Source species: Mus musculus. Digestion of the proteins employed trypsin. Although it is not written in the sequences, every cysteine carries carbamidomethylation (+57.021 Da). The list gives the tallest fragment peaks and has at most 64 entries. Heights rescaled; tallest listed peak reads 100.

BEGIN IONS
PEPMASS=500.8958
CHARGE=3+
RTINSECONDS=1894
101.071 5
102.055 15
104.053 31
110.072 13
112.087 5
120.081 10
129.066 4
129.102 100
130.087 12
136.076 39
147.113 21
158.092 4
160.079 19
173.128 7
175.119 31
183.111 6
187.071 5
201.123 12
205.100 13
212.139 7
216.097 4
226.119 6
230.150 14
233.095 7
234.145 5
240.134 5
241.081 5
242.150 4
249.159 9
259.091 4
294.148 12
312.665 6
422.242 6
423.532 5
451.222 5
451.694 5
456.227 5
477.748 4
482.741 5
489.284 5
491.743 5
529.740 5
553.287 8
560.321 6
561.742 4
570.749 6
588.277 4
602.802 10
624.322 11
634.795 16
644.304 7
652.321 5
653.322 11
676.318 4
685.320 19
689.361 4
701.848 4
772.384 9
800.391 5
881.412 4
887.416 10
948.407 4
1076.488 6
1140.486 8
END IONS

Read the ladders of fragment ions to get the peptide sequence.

The precursor, m/z 500.8958 with charge state 3+, has neutral mass 1499.666 Da.

Beginning at water plus a proton (19.018), read the y ions from the C-terminus:
y1 147.113: +128.095 = K
y2 294.148: +147.035 = M(+15.99)
y3 422.242: +128.094 = K
y4 553.287: +131.045 = M
y5 624.322: +71.035 = A
y? 1140.486: +516.164 = a gap, left open
Spacing between the final y ion and MH+: 360.19 = a gap, left open

b series, read from the N-terminus, beginning at a proton (1.007):
b2 233.095: +232.088 = a gap (could be M + T, in either order)
b? 948.407: +715.312 = a gap, left open

Given the precursor mass, the b ion at 233.095 and the y ion at 1140.486 break bonds that are 128.10 apart: K

Sequence with mass gaps: {232.088}K{516.164}AMKM[Oxidation]K.

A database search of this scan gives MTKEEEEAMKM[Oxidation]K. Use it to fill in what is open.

232.088: MT, 232.088 by calculation
516.164: EEEE, 516.170 by calculation
Its calculated mass is 1499.667 Da, and the precursor gives 1499.666.

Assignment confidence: 99%
Fragment matches: 129.102 y1-H2O | 104.053 immonium M | 147.113 y1 | 685.320 y11^2 | 634.795 y10^2 | 102.055 immonium E | 230.150 y2-CH4SO | 205.100 a2 | 130.087 y1-NH3 | 294.148 y2 | 624.322 y5 | 653.322 y11-CH4SO^2 | 602.802 y10-CH4SO^2 | 553.287 y4 | 1140.486 y9 | 233.095 b2 | 1076.488 y9-CH4SO | 560.321 y5-CH4SO | 570.749 y9^2 | 422.242 y3 | 312.665 y5^2 | 489.284 y4-CH4SO | 423.532 y10^3 | 561.742 y9-H2O^2 | 948.407 b8 | 689.361 y6-CH4SO | 676.318 y11-H2O^2